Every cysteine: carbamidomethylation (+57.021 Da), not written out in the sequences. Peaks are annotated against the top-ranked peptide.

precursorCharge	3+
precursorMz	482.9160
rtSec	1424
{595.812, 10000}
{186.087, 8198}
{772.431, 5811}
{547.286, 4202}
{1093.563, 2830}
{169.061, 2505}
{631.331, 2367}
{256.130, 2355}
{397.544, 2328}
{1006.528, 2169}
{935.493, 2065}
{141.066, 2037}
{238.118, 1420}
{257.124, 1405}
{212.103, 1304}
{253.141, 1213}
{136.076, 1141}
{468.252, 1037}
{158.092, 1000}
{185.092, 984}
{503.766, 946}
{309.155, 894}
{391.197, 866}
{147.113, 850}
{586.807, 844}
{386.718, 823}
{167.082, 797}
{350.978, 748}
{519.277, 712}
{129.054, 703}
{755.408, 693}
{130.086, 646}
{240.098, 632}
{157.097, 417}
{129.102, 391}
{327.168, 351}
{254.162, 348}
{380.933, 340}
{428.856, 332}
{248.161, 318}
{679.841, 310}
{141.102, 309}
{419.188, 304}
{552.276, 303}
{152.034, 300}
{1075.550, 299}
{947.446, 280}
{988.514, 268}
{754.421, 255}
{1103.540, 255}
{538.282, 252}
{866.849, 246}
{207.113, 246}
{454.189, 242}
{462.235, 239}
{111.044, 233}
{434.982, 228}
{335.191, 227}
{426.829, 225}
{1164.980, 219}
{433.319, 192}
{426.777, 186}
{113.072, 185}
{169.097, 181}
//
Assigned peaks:
129.10	y1-H2O
130.09	y1-NH3
136.08	imm Y
141.10	int(AP-CO)
147.11	y1
157.10	int(PS-CO)
158.09	a2
167.08	int(PS-H2O)
169.06	b2-NH3
169.10	int(AP)
185.09	int(PS)
186.09	b2
238.12	int(APS-H2O)
240.10	b3-NH3
248.16	y2
254.16	int(PR)
256.13	int(APS)
257.12	b3
327.17	int(APSA)
335.19	y3
386.72	y7++
397.54	y11+++
468.25	y8++
503.77	y9++
519.28	y5
538.28	y10-H2O++
547.29	y10++
586.81	y11-H2O++
595.81	y11++
631.33	y12++
679.84	y13-NH3++
754.42	y7-H2O
755.41	y7-NH3
772.43	y7
935.49	y8
988.51	y9-H2O
1006.53	y9
1075.55	y10-H2O
1093.56	y10
Peptide: ANAPSAYPRPSSTK (99%)
Mods: none; Chemical formula: C62H99N19O21; Matched intensity: 84%; Bonds covered: 10 of 13; Protein: Serpin A9 (SERPINA9, Q86WD7); Taxon: Homo sapiens; Measured neutral mass: 1445.726 Da

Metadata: Taxonomy: Homo sapiens. The data were collected using HCD fragmentation.